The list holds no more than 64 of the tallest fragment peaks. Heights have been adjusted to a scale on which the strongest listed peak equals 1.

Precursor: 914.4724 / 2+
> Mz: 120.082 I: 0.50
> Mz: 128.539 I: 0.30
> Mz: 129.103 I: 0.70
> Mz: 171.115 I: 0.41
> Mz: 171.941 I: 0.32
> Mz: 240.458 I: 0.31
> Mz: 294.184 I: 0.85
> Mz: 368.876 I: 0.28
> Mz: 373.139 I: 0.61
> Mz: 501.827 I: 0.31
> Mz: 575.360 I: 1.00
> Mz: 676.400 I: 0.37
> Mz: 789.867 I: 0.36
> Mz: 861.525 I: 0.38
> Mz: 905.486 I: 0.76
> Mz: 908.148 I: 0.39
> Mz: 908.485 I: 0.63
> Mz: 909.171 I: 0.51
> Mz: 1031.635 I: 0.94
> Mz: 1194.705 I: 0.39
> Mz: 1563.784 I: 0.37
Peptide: ENEFNYGLGKTPAIFK
Conf.: good, 90%
Modifications: none | Chemical formula: C85H126N20O25 | Monoisotopic mass: 1826.9203 Da | Backbone bonds with an ion: 6 of 15 | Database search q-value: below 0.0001 | Source protein: CoB--CoM heterodisulfide reductase iron-sulfur subunit A 2 (DEACI_0456, A0A8S0XUX4) | Protein positions: 120-135 | Organism: Acididesulfobacillus acetoxydans
Marked peaks: y2 (294.184), y5 (575.360), y8 (861.525), y10 (1031.635), y11 (1194.705), b3 (373.139), y1-H2O (129.103), internal GL (171.115), Imm-F (120.082)

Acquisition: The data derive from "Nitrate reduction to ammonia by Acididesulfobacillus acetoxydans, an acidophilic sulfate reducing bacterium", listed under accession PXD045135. In terms of species, the sample is from Acididesulfobacillus acetoxydans. Sample conditions: strain: DSM 29876; material: cells; medium: anoxic basal medium with glycerol and yeast extract; time: mid-exponential phase; treatment: sulfate as electron acceptor (20 mM sulfate). Protein digestion was performed with trypsin. How were the spectra acquired? On Orbitrap Exploris 480, using HCD.